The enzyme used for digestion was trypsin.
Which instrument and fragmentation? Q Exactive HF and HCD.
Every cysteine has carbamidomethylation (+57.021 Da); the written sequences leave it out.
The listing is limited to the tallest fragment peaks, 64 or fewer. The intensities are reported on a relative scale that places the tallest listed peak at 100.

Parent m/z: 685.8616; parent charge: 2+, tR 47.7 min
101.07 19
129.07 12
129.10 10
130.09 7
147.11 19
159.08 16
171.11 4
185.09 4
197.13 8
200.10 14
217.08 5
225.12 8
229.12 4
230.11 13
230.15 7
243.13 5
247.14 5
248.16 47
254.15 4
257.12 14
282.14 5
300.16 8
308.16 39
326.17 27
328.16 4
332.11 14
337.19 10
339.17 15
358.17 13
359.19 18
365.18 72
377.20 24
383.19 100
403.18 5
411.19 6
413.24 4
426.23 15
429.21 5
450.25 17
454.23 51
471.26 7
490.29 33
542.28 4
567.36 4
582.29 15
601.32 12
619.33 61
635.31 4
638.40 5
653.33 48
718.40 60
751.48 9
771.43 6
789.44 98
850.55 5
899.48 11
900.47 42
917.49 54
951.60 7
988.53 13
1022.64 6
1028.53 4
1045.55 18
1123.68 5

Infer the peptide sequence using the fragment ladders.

Precursor m/z 685.8616 at 2+ works out to 1369.709 Da neutral mass.

From the C-terminus, the y series, with water plus one proton (19.018) as its origin:
y1 147.11: +128.09 = K
y2 248.16: +101.05 = T
y3 377.20: +129.04 = E
y4 490.29: +113.09 = L/I
y5 619.33: +129.04 = E
y6 718.40: +99.07 = V
y7 789.44: +71.04 = A
y8 917.49: +128.05 = Q
y9 988.53: +71.04 = A
y10 1045.55: +57.02 = G
Difference between MH+ and the last y ion: 325.17 = a gap of unknown composition

b ladder from the N-terminus, baseline proton = 1.007:
b? 225.12: +224.11 = a gap of unknown composition
b? 326.17: +101.05 = T
b? 383.19: +57.02 = G
b? 454.23: +71.04 = A
b? 582.29: +128.06 = Q
b? 653.33: +71.04 = A

So far the sequence reads <gap 224.11>TGAQAVELETK, with masses in place of the unread parts. Any L could be I.

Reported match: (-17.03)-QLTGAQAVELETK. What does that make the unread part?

224.11: (-17.03)-QL, 224.116 by calculation
Peptide mass: 1369.709 Da (calculated).

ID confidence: 99%
Fragment matches: 147.11: y1 +K | 248.16: y2 +T | 377.20: y3 +E | 490.29: y4 +L | 619.33: y5 +E | 718.40: y6 +V | 789.44: y7 +A | 917.49: y8 +Q | 988.53: y9 +A | 1045.55: y10 +G | 225.12: b2 +(-17.03)-QL | 326.17: b3 +T | 383.19: b4 +G | 454.23: b5 +A | 582.29: b6 +Q | 653.33: b7 +A | 129.10: y1-18 | 130.09: y1-17 | 230.15: y2-18 | 359.19: y3-18 | 601.32: y5-18 | 771.43: y7-18 | 899.48: y8-18 | 900.47: y8-17 | 450.25: y8-18^2 | 1028.53: y10-17 | 308.16: b3-18 | 365.18: b4-18 | 635.31: b7-18 | 197.13: a2 | 426.23: a5 | 129.07: int(GA) | 159.08: int(TG) | 171.11: int(AV) | 200.10: int(AQ) | 229.12: int(VE) | 230.11: int(TGA) | 243.13: int(EL) | 257.12: int(GAQ) | 282.14: int(AVE-18) | 300.16: int(AVE) | 328.16: int(GAQA) | 358.17: int(TGAQ) | 413.24: int(AVEL) | 101.07: immonium Q